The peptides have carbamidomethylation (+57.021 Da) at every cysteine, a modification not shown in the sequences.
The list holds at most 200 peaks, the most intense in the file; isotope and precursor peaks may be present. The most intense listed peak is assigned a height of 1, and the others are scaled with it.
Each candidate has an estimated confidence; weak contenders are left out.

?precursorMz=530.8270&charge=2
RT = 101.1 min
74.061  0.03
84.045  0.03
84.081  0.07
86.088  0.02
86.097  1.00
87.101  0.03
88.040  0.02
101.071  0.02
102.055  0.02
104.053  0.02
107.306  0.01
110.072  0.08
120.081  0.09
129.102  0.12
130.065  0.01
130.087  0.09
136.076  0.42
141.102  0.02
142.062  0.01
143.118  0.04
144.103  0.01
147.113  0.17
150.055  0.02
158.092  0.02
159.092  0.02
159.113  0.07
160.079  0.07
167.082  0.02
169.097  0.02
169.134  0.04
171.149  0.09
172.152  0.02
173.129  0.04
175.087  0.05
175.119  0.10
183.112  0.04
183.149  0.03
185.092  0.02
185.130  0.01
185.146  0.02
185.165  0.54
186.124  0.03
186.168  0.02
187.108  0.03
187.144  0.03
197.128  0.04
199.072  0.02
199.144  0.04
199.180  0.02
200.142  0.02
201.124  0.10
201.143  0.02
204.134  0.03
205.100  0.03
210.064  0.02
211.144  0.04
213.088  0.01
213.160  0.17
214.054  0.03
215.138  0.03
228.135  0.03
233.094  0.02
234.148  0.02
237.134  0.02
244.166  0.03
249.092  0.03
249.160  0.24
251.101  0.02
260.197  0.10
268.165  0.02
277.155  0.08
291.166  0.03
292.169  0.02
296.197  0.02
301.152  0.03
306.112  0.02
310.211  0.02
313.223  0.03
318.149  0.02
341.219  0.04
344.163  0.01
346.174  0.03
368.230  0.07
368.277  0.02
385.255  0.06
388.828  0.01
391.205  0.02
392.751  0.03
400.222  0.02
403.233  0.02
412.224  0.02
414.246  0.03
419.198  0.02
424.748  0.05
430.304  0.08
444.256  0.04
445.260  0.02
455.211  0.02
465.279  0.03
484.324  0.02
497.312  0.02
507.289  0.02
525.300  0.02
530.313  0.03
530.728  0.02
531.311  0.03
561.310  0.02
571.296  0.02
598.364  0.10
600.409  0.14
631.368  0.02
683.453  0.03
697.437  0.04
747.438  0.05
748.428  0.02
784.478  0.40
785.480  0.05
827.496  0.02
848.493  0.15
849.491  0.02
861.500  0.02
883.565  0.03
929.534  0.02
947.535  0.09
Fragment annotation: 147.113 = y1 +K, 260.197 = y2 +L, 430.304 = y4 +GI, 600.409 = y6 +GI, 747.438 = y7 +M[Oxidation], 848.493 = y8 +T, 424.748 = y8^2+, 213.160 = b2 +IV, 129.102 = y1-H2O, 130.087 = y1-NH3, 392.751 = y8-CH4SO^2+, 883.565 = y9-CH4SO, 465.279 = y9-H2O^2+, 296.197 = b3-H2O, 185.165 = a2, 228.135 = internal GIG, 306.112 = internal TM[Oxidation]G, 318.149 = internal M[Oxidation]GI, 341.219 = internal GIGI, 419.198 = internal TM[Oxidation]GI, 74.061 = imm T, 84.081 = imm K-NH3, 86.097 = imm L/I, 104.053 = imm M, 87.101 = imm L/I M+1, 186.168 = a2 M+1, 849.491 = y8 M+1
Proposed peptide: IVTM[Oxidation]GIGILK
ID confidence: firm
Error: +3.1 ppm
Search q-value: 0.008
From protein: DNA-directed RNA polymerase RpoA/D/Rpb3-type domain-containing protein (rpb-3, Q93338)
Organism: Caenorhabditis elegans
Precursor neutral mass: 1059.639 Da

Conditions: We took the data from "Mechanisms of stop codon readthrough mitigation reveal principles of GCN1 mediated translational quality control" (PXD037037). The study's record names Caenorhabditis elegans and Homo sapiens. Peptides were produced with trypsin as the protease. Acquired on Q Exactive HF with HCD.